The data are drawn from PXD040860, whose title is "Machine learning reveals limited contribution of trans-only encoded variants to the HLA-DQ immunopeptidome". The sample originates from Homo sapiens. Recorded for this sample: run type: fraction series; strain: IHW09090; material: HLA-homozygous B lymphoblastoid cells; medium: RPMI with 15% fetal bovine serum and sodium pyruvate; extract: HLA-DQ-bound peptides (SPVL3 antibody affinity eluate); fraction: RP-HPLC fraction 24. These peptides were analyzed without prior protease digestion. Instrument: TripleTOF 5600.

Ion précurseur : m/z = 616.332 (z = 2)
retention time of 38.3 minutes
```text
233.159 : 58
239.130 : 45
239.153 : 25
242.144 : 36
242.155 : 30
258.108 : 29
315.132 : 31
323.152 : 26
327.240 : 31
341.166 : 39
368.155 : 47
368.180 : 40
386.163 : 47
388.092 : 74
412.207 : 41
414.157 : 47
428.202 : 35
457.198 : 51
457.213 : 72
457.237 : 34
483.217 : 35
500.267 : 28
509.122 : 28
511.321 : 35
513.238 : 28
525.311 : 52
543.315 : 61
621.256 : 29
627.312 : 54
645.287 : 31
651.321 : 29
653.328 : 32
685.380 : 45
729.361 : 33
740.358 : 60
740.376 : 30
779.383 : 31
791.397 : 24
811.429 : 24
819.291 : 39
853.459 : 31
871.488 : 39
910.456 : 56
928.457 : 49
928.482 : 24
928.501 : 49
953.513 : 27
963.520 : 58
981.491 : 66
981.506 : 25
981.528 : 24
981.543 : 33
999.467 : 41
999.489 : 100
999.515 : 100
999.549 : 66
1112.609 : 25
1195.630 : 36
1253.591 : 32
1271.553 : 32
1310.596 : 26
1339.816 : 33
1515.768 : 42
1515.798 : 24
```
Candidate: GAADAASTLLGAIT
Estimated probability: 0.99
Not ruled out: none
Mods: none
Formula: C52H90N14O20
Calculated mass: 1230.6456 Da
Bonds covered: 7 of 13
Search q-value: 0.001
Organism: Homo sapiens
Neutral mass: 1230.649 Da
Order taken from the database: G1-D4, S7-T8, L9-G11
Assigned peaks:
| m/z | ion |
|---|---|
| 999.515 | b12 |
| 740.358 | b9-H2O |
| 910.456 | b11-H2O |
| 457.198 | b6 |
| 386.163 | b5 |
| 368.155 | b5-H2O |
| 315.132 | b4 |
| 645.287 | b8 |
| 1112.609 | b13 |
| 981.506 | b12-H2O |
| 928.482 | b11 |